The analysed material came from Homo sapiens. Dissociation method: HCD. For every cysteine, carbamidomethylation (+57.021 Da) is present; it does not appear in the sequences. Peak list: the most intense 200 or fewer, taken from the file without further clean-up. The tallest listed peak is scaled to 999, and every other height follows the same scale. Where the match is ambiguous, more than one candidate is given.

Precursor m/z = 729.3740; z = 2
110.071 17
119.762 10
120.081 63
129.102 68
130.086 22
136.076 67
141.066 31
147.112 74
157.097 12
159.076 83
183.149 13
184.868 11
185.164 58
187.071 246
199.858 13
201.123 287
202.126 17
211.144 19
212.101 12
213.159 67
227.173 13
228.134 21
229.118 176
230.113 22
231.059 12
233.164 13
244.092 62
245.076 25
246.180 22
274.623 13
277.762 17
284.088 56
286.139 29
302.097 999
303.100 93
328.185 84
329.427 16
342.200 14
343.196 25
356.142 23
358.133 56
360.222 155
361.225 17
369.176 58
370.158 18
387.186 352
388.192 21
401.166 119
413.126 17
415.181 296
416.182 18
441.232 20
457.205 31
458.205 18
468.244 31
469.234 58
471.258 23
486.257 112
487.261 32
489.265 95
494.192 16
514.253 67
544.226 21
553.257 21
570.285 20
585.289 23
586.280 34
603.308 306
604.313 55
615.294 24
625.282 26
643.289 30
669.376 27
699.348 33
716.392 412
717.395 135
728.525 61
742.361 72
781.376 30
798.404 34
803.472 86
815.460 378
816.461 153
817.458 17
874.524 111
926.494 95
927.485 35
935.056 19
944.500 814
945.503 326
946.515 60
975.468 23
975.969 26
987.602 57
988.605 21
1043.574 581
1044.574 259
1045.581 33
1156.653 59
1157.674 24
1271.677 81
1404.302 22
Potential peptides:
#1 GEDIVEVINENVK	0.99
Precursor mass error: -5.1 ppm | Share of listed intensity explained: 84% | Backbone bonds with an ion: 11 of 12 | Protein: Interleukin-1 receptor type 1 (IL1R1, P14778) | Residues: 433-445 | Taxon: Homo sapiens | Observed mass: 1456.733 Da | Order taken from the database: G1-E2
Peak labels:
  302.10 b3
  944.50 y8
  1043.57 y9
  716.39 y6
  815.46 y7
  387.19 a4
  945.50 y8 M+1
  603.31 y5
  415.18 b4
  201.12 internal DI-CO
  1044.57 y9 M+1
  187.07 b2
  229.12 internal DI
  360.22 y3
  816.46 y7 M+1
  717.40 y6 M+1
  486.26 a5
  926.49 y8-H2O
  489.27 y4
  303.10 b3 M+1
  328.19 internal DIV
  159.08 a2
  1271.68 y11
  147.11 y1
  742.36 b7
  129.10 y1-H2O
  213.16 internal IV
  514.25 b5
  244.09 internal NE
  946.52 y8 M+2
  1156.65 y10
  185.16 internal IV-CO
  284.09 b3-H2O
  358.13 internal NEN
  604.31 y5 M+1
  586.28 y5-NH3
  1045.58 y9 M+2
  487.26 a5 M+1
  457.21 internal NENV
  643.29 b6
  625.28 b6-H2O
  343.20 y3-NH3
  245.08 internal ED
  615.29 a6
  471.26 y4-H2O
  246.18 y2
  130.09 y1-NH3
  388.19 a4 M+1
  228.13 internal IN
  416.18 b4 M+1
  458.21 internal NENV M+1
  817.46 y7 M+2
  202.13 internal DI-CO M+1
  361.23 y3 M+1
  342.20 internal IVE